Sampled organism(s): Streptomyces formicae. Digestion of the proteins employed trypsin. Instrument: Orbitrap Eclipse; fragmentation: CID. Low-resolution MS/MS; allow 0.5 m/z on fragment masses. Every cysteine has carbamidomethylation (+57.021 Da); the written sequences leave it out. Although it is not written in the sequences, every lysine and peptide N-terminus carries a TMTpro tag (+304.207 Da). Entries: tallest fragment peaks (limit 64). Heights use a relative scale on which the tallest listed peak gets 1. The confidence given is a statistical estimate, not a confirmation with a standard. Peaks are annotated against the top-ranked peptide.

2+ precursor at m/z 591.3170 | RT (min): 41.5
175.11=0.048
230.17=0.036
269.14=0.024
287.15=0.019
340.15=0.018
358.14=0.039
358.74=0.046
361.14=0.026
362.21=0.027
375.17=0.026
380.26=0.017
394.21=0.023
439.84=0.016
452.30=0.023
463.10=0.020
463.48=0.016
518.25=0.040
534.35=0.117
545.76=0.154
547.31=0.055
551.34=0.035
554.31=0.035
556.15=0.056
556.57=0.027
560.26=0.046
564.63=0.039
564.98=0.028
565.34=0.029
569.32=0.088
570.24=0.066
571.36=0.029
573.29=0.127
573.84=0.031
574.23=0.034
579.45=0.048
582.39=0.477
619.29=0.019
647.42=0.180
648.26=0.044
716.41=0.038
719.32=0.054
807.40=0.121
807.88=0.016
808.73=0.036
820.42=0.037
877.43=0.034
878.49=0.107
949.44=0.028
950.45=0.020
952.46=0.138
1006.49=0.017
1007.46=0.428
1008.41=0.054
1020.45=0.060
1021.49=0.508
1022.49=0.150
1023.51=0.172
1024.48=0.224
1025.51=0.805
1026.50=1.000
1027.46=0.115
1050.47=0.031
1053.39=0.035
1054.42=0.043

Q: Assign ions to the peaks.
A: y1 (175.11), y3 (375.17), y6 (719.32), y7 (820.42), b1 (362.21), b3 (534.35), b4 (647.42), b5 (807.40), b6 (878.49), b7 (1007.46), y2-NH3 (287.15), y3-NH3 (358.14), y4-NH3 (518.25), p-H2O^2 (582.39), b7+i (1008.41)

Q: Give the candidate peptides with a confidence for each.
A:
* GTALCAER - 99%

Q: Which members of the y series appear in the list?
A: y1, y3, y6 and y7.